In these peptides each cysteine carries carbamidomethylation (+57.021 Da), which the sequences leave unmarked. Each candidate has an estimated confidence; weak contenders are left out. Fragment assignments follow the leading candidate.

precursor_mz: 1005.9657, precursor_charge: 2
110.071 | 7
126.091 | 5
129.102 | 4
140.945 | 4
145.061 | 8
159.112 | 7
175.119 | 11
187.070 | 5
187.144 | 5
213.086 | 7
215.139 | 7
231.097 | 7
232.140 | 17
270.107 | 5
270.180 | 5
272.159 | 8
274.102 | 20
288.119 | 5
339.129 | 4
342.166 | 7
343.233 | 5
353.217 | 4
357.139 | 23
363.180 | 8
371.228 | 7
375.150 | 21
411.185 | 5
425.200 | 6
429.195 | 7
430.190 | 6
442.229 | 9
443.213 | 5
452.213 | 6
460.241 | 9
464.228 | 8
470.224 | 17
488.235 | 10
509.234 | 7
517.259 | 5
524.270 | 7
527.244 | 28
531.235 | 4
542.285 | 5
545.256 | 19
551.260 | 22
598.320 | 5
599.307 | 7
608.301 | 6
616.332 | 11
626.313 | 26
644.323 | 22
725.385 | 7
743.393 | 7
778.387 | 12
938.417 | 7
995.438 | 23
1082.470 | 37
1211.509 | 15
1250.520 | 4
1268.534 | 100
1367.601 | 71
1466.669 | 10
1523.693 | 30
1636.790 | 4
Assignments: y1 +R = 175.119, y2 +G = 232.140, y3 +M = 363.180, y4 +T = 464.228, y5 +S = 551.260, y7 +GK[Acetyl] = 778.387, y8 +C = 938.417, y9 +G = 995.438, y10 +S = 1082.470, y11 +E = 1211.509, y12 +G = 1268.534, y13 +V = 1367.601, y14 +V = 1466.669, y15 +G = 1523.693, y16 +L = 1636.790, b2 +SG = 145.061, b3 +E = 274.102, b4 +T = 375.150, b5 +L = 488.235, b6 +G = 545.256, b7 +V = 644.323, b8 +V = 743.393, y12-H2O = 1250.520, b4-H2O = 357.139, b5-H2O = 470.224, b6-H2O = 527.244, b7-H2O = 626.313, b8-H2O = 725.385, a5 = 460.241, a6 = 517.259, a7 = 616.332, int(GE) = 187.070, int(TL-CO) = 187.144, int(ET-H2O) = 213.086, int(TL) = 215.139, int(ET) = 231.097, int(GET-H2O) = 270.107, int(LGV) = 270.180, int(TLG) = 272.159, int(GET) = 288.119, int(TLGV) = 371.228, imm K(ac)-NH3 = 126.091
Match: SGETLGVVGESGCGK[Acetyl]STMGR
Estimated probability: 0.99
Modified residues: acetylation on K15
Calculated mass: 2009.9146 Da
Precursor error: +1.1 ppm
Share of listed intensity explained: 84%
Cleavages seen: 17 of 19
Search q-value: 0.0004
Observed mass: 2009.917 Da

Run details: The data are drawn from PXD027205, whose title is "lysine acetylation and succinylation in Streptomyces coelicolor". The sample originates from Streptomyces coelicolor. Experimental condition: strain: M145; material: mycelium cells; medium: TSB with 50 mM glucose; time: log phase, 2 days. Protease used: trypsin. Fragmentation by HCD; spectra measured on Q Exactive HF-X.